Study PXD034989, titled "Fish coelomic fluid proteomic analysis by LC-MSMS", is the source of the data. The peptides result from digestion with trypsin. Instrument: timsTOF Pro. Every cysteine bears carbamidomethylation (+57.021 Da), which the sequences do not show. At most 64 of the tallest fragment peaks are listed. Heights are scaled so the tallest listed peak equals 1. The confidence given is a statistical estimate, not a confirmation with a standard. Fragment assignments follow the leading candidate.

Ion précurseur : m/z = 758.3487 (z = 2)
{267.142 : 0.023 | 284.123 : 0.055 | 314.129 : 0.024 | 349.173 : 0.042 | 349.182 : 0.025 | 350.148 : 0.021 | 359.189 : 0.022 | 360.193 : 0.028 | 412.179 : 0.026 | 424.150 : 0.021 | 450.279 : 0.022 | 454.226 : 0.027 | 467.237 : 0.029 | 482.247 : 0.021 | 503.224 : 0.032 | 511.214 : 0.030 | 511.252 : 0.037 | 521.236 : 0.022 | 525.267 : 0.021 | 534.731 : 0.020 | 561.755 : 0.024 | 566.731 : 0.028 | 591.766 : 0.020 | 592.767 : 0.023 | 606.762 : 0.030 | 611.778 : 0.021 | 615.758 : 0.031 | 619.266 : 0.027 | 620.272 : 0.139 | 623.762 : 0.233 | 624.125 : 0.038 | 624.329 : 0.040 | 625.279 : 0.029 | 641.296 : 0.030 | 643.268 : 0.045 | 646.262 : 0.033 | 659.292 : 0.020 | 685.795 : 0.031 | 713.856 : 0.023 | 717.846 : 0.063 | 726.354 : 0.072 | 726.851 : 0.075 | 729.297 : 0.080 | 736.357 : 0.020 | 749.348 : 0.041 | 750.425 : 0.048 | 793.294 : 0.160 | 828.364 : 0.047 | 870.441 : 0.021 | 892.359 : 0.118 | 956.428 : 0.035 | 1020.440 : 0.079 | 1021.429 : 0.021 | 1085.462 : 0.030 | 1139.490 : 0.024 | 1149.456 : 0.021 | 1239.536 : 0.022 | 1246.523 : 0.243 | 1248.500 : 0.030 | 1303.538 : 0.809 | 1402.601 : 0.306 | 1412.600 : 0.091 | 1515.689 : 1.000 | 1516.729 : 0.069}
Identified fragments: 349.173 -> y3 +SDK, 646.262 -> y5 +CH, 793.294 -> y6 +M(ox), 892.359 -> y7 +V, 1020.440 -> y8 +Q, 1149.456 -> y9 +E, 1246.523 -> y10 +P, 623.762 -> y10^2, 1303.538 -> y11 +G, 1402.601 -> y12 +V, 624.329 -> b6, 870.441 -> b8 +VM(ox), 729.297 -> y6-CH4SO, 828.364 -> y7-CH4SO, 956.428 -> y8-CH4SO, 1085.462 -> y9-CH4SO, 566.731 -> y9-NH3^2, 591.766 -> y10-CH4SO^2, 1239.536 -> y11-CH4SO, 643.268 -> y11-H2O^2, 619.266 -> b11-NH3^2, 726.354 -> parent-CH4SO^2, 749.348 -> parent-H2O^2, 1515.689 -> parent, 284.123 -> internal GPE, 412.179 -> internal GPEQ, 454.226 -> internal PEQV, 726.851 -> parent-CH4SO^2 iso1
Match: LVGPEQVM(ox)CHSDK (99%)
Mods: oxidation on M8
Formula: C62H102N18O22S2
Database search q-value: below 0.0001
Protein match: Complement factor H-like (LOC106598656, A0ABM3EHC4)
Position in protein: 1258-1270
Stretches of unproven order: C9-H10, S11-K13